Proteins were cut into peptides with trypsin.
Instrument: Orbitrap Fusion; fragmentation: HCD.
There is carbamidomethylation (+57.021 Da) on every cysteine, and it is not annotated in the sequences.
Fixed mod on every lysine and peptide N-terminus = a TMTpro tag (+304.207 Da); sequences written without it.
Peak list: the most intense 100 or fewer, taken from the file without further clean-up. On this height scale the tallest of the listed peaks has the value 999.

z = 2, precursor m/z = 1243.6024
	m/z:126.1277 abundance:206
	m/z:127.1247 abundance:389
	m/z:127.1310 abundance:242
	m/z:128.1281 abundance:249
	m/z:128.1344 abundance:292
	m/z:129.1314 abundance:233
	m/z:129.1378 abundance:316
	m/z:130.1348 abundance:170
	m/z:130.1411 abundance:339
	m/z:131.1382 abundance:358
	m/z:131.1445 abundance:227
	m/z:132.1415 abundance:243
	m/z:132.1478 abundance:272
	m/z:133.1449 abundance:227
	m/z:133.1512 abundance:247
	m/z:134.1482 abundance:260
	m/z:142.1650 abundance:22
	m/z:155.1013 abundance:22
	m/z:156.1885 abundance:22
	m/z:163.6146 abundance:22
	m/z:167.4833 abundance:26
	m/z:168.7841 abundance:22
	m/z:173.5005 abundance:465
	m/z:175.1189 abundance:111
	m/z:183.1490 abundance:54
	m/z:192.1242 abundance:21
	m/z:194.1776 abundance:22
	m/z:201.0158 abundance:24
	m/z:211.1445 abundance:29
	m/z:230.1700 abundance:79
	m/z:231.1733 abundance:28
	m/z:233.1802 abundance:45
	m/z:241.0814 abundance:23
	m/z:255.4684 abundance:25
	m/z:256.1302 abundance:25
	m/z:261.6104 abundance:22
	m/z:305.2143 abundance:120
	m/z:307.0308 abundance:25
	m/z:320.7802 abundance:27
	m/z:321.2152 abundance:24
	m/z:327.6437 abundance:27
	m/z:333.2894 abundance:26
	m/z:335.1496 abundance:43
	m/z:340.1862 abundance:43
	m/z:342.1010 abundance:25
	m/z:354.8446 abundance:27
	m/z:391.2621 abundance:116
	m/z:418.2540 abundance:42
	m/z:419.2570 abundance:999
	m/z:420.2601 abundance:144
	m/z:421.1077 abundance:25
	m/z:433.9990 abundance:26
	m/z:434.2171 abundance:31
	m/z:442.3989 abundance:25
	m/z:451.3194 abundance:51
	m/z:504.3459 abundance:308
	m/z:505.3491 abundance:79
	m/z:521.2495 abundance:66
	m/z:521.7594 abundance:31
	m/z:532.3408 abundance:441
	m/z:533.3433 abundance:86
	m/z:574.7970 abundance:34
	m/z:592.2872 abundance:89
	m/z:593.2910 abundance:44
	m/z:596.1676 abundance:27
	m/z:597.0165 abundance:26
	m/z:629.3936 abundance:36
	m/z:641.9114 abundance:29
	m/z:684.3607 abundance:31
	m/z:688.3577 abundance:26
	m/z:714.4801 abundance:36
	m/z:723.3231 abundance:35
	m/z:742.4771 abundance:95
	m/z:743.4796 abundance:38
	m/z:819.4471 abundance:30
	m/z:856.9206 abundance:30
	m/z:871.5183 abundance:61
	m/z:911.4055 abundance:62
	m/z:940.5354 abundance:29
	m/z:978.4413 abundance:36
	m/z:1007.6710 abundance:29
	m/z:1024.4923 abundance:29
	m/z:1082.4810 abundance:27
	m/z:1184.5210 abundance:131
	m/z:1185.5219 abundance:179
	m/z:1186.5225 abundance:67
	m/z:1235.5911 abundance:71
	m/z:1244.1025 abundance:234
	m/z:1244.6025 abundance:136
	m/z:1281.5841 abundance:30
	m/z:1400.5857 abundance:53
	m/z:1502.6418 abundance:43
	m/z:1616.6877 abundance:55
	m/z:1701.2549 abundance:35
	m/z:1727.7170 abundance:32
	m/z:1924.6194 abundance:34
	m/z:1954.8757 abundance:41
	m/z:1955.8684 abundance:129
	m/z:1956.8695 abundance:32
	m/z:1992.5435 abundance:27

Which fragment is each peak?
{"175.12": "y1 +R", "335.15": "y2 +C", "434.22": "y3 +V", "521.25": "y4 +S", "592.29": "y5 +A", "723.32": "y6 +M", "911.41": "y8 +ST", "1024.49": "y9 +L", "1184.52": "y10 +C", "1400.59": "y12 +TD", "1954.88": "y17", "419.26": "b1 +N", "532.34": "b2 +L", "629.39": "b3 +P", "742.48": "b4 +I", "871.52": "b5 +E", "391.26": "a1", "504.35": "a2", "714.48": "a4", "183.15": "internal-LP-CO", "211.14": "internal-LP", "340.19": "internal-PIE", "305.21": "cleaved tag", "126.13": "tag reporter", "127.12": "tag reporter", "127.13": "tag reporter", "128.13": "tag reporter", "128.13": "tag reporter", "129.13": "tag reporter", "129.14": "tag reporter", "130.13": "tag reporter", "130.14": "tag reporter", "131.14": "tag reporter", "131.14": "tag reporter", "132.14": "tag reporter", "132.15": "tag reporter", "133.14": "tag reporter", "133.15": "tag reporter", "134.15": "tag reporter", "420.26": "b1 isotope", "505.35": "a2 isotope", "533.34": "b2 isotope", "593.29": "y5 isotope", "743.48": "b4 isotope", "1185.52": "y10 isotope", "1186.52": "y10 2nd isotope"}

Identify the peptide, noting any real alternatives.
NLPIENTTDCLSTMASVCR (0.99)

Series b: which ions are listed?
b1, b2, b3, b4 and b5.